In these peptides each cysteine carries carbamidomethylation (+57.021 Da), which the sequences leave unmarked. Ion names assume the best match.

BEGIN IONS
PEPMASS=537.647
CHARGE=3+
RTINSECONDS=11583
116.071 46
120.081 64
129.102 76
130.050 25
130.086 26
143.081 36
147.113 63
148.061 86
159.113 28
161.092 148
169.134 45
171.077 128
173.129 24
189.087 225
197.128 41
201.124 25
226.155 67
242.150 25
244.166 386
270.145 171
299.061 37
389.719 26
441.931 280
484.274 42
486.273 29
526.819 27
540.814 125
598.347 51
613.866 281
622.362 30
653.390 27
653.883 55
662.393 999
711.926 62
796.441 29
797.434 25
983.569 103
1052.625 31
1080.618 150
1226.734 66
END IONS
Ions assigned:
ion	m/z
y(1)	147.113
y(2)	244.166
y(10)	1226.734
y(10)++	613.866
y(11)++	662.393
y(11)+++	441.931
y(12)++	711.926
b(2)	189.087
y(1)-H2O	129.102
y(1)-NH3	130.086
y(2)-H2O	226.155
y(11)-H2O++	653.390
y(11)-NH3++	653.883
b(2)-H2O	171.077
b(3)-H2O	270.145
a(2)	161.092
int VP-CO	169.134
int VP	197.128
imm. F	120.081
Proposed sequence: TSVPPFNLRELLPK
Confidence in the match: 0.90
Mods: none
Monoisotopic mass: 1609.9192 Da
Backbone bonds with an ion: 5 of 13
Protein: Carbonic anhydrase 14 (CA14, Q9ULX7)
Organism: Homo sapiens
Order not fixed by the main ion series: T1-S2, P5-L12

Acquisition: Organism of origin: Homo sapiens. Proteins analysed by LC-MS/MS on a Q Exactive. Sample details: method: Q Exactive, LC-MS/MS. The protein sample was treated with trypsin for digestion. The fragments were produced by HCD.